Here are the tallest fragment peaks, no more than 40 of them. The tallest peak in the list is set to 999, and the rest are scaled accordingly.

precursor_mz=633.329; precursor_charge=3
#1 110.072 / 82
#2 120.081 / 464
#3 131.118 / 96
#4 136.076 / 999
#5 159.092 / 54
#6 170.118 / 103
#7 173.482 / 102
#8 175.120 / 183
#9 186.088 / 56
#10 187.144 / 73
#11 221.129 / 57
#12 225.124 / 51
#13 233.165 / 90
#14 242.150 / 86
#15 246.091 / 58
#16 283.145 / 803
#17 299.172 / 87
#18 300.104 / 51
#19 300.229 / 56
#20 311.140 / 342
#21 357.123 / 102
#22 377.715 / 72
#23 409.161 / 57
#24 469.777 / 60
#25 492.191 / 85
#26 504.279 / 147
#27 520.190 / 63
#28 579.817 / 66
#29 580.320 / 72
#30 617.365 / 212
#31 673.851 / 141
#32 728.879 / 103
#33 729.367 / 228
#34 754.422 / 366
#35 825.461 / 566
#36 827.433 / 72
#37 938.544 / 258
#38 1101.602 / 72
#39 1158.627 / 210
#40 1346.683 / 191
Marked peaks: y1 +R (175.120); y3 +K[+86.0368]D (504.279); y4 +L (617.365); y5 +H (754.422); y5^2 (377.715); y6 +A (825.461); y7 +I (938.544); y7^2 (469.777); y8 +Y (1101.602); y9 +G (1158.627); y9^2 (579.817); y11 +GM (1346.683); y11^2 (673.851); b2 +YF (311.140); y12-18^2 (728.879); y12-17^2 (729.367); a2 (283.145); internal QG (186.088); internal LQ (242.150); internal GMG (246.091); internal LQG (299.172); immonium H (110.072); immonium F (120.081); immonium Y (136.076); y9^2 isotope (580.320)
Sequence: YFLQGMGYIAHLK[+86.0368]DR
Est. probability: 0.90
Mods: hydroxyisobutyrylation on K13
Calculated monoisotopic mass: 1896.9556 Da
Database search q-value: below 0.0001
From protein: Protein NDRG4 (Ndrg4, Q8BTG7)
Species: Mus musculus
Precursor neutral mass: 1896.965 Da

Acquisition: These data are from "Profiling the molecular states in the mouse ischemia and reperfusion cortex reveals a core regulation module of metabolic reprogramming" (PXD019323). Sampled organism(s): Mus musculus. The peptides result from digestion with trypsin. MS2 spectra: HCD, acquired on Q Exactive Plus.